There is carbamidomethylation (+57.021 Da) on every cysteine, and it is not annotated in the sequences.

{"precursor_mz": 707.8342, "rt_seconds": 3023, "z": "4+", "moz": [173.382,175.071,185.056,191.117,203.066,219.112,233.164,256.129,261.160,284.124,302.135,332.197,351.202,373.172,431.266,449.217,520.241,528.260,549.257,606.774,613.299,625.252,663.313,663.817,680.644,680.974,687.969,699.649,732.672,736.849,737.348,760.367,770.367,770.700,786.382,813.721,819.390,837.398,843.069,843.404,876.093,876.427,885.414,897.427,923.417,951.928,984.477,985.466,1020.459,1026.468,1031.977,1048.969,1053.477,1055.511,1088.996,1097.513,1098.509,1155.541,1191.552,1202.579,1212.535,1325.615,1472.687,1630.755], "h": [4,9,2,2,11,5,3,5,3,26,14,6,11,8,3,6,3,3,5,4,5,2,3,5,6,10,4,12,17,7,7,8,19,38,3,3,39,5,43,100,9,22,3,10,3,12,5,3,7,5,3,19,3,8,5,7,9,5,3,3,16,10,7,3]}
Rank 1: DSVAFLVGHGCNVFLDAEHFFDGFK, probability 0.99
Modified residues: only the fixed ones; Elemental formula: C131H182N32O37S; Monoisotopic mass: 2827.3064 Da; Precursor mass error: +0.4 ppm; Backbone bonds with an ion: 20 of 24; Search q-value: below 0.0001; Taxon: Ferrimicrobium acidiphilum
Fragment matches: 843.404 (y14^2); 843.069 (y22^3); 819.390 (y21^3); 770.700 (y20^3 M+1); 284.124 (b3-18); 876.427 (y23^3 M+1); 1048.969 (y18^2); 770.367 (y20^3); 732.672 (y19^3); 1212.535 (y10); 302.135 (b3); 951.928 (y16^2); 699.649 (y18^3); 351.202 (y3); 203.066 (b2); 897.427 (y7); 680.974 (y17^3 M+1); 1325.615 (y11); 175.071 (a2); 876.093 (y23^3); 1098.509 (y19^2); 760.367 (y6); 373.172 (b4); 737.348 (y12^2 M+1); 736.849 (y12^2); 1020.459 (y17^2); 1097.513 (y9); 1472.687 (y12); 680.644 (y17^3); 332.197 (internal AFL); 449.217 (y7^2); 549.257 (y9^2); 1026.468 (y8); 219.112 (internal AF); 613.299 (y5); 606.774 (y10^2); 261.160 (internal FL); 233.164 (internal FL-28); 663.313 (y11^2); 431.266 (internal VAFL); 520.241 (b5); 923.417 (y15^2); 786.382 (y13^2); 185.056 (b2-18); 191.117 (internal AF-28)

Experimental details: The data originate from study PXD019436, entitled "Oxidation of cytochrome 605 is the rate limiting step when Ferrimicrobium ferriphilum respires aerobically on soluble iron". The sample was obtained from Ferrimicrobium acidiphilum DSM 19497. Recorded for this sample: strain: DSM 19497; material: cells. The sample was digested using trypsin. Recorded with HCD fragmentation (instrument: Orbitrap Fusion).